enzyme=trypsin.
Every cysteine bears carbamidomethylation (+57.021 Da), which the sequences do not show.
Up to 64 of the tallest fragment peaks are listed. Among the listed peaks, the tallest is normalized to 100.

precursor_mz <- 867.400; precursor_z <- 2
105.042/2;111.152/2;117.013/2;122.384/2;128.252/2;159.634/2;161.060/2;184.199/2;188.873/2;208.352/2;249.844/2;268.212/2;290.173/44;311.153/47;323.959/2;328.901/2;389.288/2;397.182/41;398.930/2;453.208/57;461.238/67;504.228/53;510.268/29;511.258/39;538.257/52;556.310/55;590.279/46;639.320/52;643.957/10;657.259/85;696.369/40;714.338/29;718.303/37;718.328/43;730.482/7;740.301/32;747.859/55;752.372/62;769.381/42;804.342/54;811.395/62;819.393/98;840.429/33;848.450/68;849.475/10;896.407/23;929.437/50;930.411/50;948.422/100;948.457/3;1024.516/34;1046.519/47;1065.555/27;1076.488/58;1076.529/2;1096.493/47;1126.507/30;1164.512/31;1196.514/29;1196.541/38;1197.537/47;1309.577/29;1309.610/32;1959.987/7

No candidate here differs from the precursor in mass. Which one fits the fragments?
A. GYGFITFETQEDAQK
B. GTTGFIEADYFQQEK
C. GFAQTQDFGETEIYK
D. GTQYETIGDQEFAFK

A

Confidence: 99%
Ion assignments: {"y4": 461.24, "a5": 510.27, "b5": 538.26, "y5": 590.28, "b6": 639.32, "y6": 718.33, "y7": 819.39, "y8-H2O": 930.41, "y8": 948.42, "b10-H2O": 1126.51, "y10": 1196.54, "y10 isotope": 1197.54, "y11": 1309.61}